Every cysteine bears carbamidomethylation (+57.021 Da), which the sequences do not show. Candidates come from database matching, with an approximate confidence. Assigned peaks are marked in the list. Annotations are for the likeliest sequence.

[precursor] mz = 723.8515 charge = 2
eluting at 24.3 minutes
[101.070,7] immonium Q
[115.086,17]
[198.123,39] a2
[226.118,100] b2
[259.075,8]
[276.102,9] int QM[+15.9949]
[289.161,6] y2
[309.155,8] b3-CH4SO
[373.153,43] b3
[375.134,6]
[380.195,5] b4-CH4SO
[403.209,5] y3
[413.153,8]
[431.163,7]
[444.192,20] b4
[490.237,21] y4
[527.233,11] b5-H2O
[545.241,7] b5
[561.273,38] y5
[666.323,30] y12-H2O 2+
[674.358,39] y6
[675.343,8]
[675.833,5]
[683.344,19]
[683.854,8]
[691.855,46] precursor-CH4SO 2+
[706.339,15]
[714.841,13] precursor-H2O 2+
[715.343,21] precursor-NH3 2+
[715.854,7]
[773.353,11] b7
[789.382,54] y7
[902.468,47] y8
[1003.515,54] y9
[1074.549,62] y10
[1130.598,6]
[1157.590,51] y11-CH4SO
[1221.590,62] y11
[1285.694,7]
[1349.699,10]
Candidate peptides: {"PQM[+15.9949]ATLDIASNNR": 0.99}
Calculated mass: 1445.6933 Da
Precursor mass error: -3.3 ppm
Cleavages seen: 10 of 12
Protein match: Steroid 17-alpha-hydroxylase/17,20 lyase (CYP17A1, P05093)
Position in protein: 97-109
Order not shown by the fragments: P1-Q2, N12-R13

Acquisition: Taxonomy: Homo sapiens. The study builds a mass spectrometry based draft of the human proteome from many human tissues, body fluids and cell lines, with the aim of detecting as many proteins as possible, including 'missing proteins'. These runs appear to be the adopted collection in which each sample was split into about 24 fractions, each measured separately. Protease: trypsin. The spectra were recorded with HCD fragmentation.